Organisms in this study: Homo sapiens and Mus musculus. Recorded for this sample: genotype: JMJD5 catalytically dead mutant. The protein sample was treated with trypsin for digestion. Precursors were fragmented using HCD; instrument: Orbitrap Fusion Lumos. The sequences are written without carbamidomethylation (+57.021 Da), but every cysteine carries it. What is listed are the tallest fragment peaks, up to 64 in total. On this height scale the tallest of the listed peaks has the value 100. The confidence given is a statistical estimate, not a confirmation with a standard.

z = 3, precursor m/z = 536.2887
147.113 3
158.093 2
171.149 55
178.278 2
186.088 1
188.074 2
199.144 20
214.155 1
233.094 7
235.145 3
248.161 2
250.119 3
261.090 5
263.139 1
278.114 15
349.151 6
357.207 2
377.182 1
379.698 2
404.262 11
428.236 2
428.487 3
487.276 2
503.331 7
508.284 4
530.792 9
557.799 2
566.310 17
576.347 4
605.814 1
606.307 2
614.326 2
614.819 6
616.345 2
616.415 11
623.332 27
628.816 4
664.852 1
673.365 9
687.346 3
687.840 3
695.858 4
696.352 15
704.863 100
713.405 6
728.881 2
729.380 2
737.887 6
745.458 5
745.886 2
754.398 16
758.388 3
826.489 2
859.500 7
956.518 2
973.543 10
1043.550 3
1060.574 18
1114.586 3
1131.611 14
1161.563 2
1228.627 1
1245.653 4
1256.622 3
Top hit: VVYNASNNELVRTK (near certain, 99%)
Molecular formula: C69H115N21O23; Theoretical neutral mass: 1605.8475 Da; Error: -2.0 ppm; Share of listed intensity explained: 83%; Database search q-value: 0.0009; Stretches of unproven order: none
What each peak is:
* 704.86 = y12 2+
* 171.15 = a2
* 623.33 = y11 2+
* 199.14 = b2
* 1060.57 = y9
* 566.31 = y10 2+
* 754.40 = y13 2+
* 696.35 = y12-NH3 2+
* 278.11 = internal-YN
* 1131.61 = y10
* 404.26 = y3
* 616.42 = y5
* 973.54 = y8
* 530.79 = y9 2+
* 503.33 = y4
* 859.50 = y7
* 614.82 = y11-NH3 2+
* 349.15 = internal-YNA
* 745.46 = y6
* 695.86 = y12-H2O 2+
* 1245.65 = y11
* 1043.55 = y9-NH3
* 235.15 = internal-VY-CO
* 1114.59 = y10-NH3
* 250.12 = internal-YN-CO
* 147.11 = y1
* 248.16 = y2
* 956.52 = y8-NH3
* 487.28 = y8 2+
* 745.89 = y13-NH3 2+
* 557.80 = y10-NH3 2+
* 614.33 = y11-H2O 2+
* 158.09 = internal-NA-CO
* 263.14 = internal-VY
* 377.18 = internal-VYN
* 186.09 = internal-NA
* 1228.63 = y11-NH3